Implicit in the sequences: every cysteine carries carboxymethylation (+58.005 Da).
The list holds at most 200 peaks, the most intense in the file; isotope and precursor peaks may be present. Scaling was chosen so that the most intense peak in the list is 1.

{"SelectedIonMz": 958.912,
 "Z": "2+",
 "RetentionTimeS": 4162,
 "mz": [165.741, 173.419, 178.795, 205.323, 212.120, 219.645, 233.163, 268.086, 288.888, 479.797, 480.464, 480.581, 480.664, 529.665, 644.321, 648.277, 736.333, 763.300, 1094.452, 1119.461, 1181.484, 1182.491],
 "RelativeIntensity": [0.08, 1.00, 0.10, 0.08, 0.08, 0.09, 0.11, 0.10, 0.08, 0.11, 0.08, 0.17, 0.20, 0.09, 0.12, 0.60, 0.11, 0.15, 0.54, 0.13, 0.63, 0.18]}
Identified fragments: 648.277 = y5+ | 763.300 = y6+ | 1094.452 = y9+ | 1181.484 = y10+ | 736.333 = b7+ | 233.163 = a2+ | 1182.491 = y10+ M+1
Rank 1: FLCTGGVSPYADPNTCR
Confidence: very likely
Explained intensity: 48%
Bonds covered: 4 of 16
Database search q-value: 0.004
Observed mass: 1915.809 Da
Residues the ladder does not order: F1-V7, P9-A11, P13-R17

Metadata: Derived from Homo sapiens. Sample conditions: strain: adipose-derived mesenchymal stromal cells; material: conditioned medium; treatment: none (resting); extract: proteins retained on 3 kDa filter. Cleaved with trypsin. Data acquired on Orbitrap Fusion.